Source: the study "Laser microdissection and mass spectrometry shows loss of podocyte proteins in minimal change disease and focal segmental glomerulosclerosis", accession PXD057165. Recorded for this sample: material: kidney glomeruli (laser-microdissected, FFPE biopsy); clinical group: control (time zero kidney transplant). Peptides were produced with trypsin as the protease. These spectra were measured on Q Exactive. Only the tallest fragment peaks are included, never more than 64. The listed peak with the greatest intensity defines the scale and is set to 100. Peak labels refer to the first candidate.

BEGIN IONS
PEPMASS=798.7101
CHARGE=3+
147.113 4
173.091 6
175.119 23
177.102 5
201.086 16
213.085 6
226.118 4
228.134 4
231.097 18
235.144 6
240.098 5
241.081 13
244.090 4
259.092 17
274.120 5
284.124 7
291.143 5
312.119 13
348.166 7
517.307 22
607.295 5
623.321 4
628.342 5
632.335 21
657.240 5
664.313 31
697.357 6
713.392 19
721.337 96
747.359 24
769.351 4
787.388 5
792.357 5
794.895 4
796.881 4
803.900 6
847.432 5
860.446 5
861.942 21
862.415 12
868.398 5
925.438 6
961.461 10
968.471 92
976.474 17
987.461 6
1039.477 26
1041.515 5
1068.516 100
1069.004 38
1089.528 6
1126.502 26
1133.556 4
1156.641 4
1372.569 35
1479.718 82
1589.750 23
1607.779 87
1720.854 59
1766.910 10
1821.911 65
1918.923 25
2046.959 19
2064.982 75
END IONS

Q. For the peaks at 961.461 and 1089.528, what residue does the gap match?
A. The observed gap, 128.067, agrees with the residue mass of glutamine (Q), 128.059.

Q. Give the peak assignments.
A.
mz,ion
1068.516,y19²⁺
968.471,y17²⁺
1607.779,y14
1479.718,y13
2064.982,y18
1821.911,y16
1720.854,y15
1918.923,y17-NH3
747.359,y7
1589.750,y14-H2O
175.119,y1
517.307,y5
632.335,y6
2046.959,y18-H2O
231.097,a2
259.092,b2
201.086,internal-EA
312.119,b3-H2O
241.081,b2-H2O
961.461,y9
173.091,internal-EA-CO
1089.528,y10
657.240,b6-NH3
623.321,y11²⁺
244.090,internal-EN

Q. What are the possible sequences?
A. EEAENTLQSFRQDVDN(+0.98)ASLAR
Confidence: very strong, 99%
Other candidates: n/a

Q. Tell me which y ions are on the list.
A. y1, y5, y6, y7, y9, y10, y11, y13, y14, y15, y16, y17, y18 and y19.

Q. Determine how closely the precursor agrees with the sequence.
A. The mass error is -0.4 ppm, as the calculated m/z is 798.7104.

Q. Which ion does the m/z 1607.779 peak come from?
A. Ion: y14. m/z: 1607.779. Corresponds to the last 14 residues (QSFRQDVDNASLAR), charge 1+.